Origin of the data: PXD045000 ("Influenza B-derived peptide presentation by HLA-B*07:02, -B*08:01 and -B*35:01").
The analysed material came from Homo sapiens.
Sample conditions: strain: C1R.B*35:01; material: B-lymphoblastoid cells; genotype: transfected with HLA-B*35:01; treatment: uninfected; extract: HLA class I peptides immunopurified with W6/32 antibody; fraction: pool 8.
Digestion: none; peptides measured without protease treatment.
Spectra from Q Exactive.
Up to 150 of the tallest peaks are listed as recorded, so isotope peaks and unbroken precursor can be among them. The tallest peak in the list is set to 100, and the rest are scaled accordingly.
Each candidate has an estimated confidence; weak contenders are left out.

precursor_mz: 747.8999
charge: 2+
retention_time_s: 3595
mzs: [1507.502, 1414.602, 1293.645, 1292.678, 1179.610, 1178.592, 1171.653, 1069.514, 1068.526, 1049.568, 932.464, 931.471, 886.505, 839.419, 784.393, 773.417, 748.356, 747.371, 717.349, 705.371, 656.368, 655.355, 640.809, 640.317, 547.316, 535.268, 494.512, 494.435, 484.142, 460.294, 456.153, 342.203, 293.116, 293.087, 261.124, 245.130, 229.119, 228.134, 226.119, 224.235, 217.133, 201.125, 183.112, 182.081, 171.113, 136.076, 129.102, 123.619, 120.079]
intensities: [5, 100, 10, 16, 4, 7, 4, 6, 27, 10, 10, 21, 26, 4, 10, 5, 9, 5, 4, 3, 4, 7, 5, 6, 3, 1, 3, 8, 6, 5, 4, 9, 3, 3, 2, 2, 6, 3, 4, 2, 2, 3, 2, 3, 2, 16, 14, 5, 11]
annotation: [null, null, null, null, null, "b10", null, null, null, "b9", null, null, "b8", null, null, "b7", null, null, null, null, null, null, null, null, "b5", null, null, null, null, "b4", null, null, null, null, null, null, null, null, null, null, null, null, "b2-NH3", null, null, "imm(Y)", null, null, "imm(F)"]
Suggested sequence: KAIFSPELYENIA
Estimated confidence: near certain, 99%
Other possibilities: none close
Theoretical neutral mass: 1493.7766 Da | Error: +5.8 ppm | Share of listed intensity explained: 20% | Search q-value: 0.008 | Residues the ladder does not order: K1-F4, P6-E7, N11-A13